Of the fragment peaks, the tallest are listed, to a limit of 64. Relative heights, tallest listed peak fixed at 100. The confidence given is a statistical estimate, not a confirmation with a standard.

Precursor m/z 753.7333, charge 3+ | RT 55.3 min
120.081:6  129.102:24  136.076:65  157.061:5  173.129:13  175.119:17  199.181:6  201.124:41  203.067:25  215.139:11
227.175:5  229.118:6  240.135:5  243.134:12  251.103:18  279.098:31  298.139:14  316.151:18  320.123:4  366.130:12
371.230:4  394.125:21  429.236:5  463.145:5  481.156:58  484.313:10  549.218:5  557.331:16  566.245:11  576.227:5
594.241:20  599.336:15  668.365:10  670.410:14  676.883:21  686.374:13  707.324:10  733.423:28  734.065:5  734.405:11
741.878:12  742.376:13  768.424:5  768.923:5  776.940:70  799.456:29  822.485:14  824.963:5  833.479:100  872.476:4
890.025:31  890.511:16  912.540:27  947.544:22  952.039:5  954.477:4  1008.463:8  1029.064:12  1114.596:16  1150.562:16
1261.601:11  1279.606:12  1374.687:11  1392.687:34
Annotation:
  833.479 y14^2
  776.940 y13^2
  136.076 imm(Y)
  481.156 b4
  201.124 int. LS
  279.098 int. DY
  890.025 y15^2
  733.423 y12^2
  203.067 b2
  947.544 y16^2
  676.883 y11^2
  394.125 int. DYD
  594.241 b5
  251.103 int. DY-CO
  175.119 y1
  173.129 int. LS-CO
  1029.064 y17^2
  366.130 b3
  566.245 a5
  668.365 y11-NH3^2
  707.324 b6
  229.118 int. DI
  199.181 int. IL-CO
  227.175 int. IL
  768.923 y13-NH3^2 isotope
  824.963 y14-NH3^2
  576.227 b5-H2O
  768.424 y13-NH3^2
  463.145 b4-H2O
  429.236 int. DILS
Best hit: SDYDILSLSNIQQHSVRKR
Confidence: 90%
Competing matches: n/a
Modified residues: none; Monoisotopic mass: 2258.1767 Da; Matched intensity: 62%; From protein: Disintegrin and metalloproteinase domain-containing protein 17 (ADAM17, P78536); Observed mass: 2258.178 Da; Stretches of unproven order: S1-D2, S9-K18

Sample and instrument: Species sampled: Homo sapiens. Frag. method: HCD.